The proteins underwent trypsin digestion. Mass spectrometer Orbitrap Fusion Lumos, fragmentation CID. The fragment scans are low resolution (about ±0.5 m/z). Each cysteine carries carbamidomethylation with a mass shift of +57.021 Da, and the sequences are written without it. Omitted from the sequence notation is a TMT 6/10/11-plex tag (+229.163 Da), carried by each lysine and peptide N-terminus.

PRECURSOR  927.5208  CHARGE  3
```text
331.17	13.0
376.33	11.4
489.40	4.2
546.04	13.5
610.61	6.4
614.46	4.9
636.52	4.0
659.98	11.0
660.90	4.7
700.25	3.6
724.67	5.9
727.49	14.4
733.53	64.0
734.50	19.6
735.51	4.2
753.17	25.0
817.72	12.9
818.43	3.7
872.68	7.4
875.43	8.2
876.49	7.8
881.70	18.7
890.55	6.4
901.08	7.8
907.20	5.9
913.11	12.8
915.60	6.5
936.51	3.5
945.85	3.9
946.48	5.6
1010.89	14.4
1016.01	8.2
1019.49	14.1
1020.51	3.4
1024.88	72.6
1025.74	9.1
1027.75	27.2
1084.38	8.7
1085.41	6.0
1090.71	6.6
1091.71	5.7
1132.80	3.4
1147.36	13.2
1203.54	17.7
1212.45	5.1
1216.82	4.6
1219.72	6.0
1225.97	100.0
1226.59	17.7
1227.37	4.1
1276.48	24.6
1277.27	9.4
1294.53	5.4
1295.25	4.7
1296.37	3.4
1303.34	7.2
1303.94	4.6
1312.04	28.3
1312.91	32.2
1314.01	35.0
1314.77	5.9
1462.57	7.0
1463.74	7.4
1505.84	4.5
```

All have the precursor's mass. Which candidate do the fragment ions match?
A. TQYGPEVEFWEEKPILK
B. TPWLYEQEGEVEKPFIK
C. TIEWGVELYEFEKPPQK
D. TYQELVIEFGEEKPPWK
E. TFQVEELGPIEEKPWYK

B, that is, TPWLYEQEGEVEKPFIK. Counting the matched b and y ions gives 6 for A, 27 for B, 6 for C, 5 for D and 4 for E.

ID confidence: confident, 99%
Labelled peaks: b1 331.17, y1 376.33, y2 489.40, y5^2 546.04, b3 614.46, y3 636.52, y7^2 659.98, y8^2 724.67, b4 727.49, y4 733.53, y4 13C 734.50, y9^2 753.17, y10^2 or y16^3 817.72, y11^2 881.70, b5 890.55, y12^2 945.85, b13-NH3^2 or b13-H2O^2 1016.01, b6 1019.49, b6 13C 1020.51, b13^2 1024.88, y13^2 1027.75, y14^2 1084.38, y5 1090.71, y5 13C 1091.71, b7 1147.36, b16^2 1203.54, y6 1219.72, y16^2 1225.97, b8 1276.48, b10 1462.57, b10 13C 1463.74